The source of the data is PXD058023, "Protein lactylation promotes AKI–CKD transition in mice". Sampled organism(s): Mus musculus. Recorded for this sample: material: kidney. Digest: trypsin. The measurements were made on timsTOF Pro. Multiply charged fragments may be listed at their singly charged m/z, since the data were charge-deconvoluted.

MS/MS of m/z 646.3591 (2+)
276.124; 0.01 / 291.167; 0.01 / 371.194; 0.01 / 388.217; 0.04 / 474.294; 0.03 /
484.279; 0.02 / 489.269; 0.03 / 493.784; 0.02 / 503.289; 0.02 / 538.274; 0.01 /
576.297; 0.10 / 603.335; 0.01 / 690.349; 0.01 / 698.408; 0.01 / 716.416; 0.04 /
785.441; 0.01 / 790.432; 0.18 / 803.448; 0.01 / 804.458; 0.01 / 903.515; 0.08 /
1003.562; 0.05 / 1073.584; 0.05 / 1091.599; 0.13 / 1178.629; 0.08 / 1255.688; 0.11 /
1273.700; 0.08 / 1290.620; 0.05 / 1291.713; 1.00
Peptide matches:
  ISSTIK[+86.0368]STPSGK, probability 90%
Modifications: hydroxyisobutyrylation on K6
Calculated mass: 1290.7031 Da
Precursor error: +0.4 ppm
Share of listed intensity explained: 82%
Bonds covered: 8 of 11
Protein: Lymphocyte-specific protein 1 (Lsp1, P19973)
Protein positions: 296-307
Ion assignments: y3 +SGK 291.167, y4 +P 388.217, y5 +T 489.269, y6 +S 576.297, y7 +K[+86.0368] 790.432, y8 +I 903.515, y10 +ST 1091.599, y11 +S 1178.629, b6 716.416, b7 +S 803.448, y9-H2O²⁺ 493.784, y10-H2O 1073.584, b4-H2O 371.194, b5-H2O 484.279, b6-H2O 698.408, b7-H2O 785.441, precursor 1291.713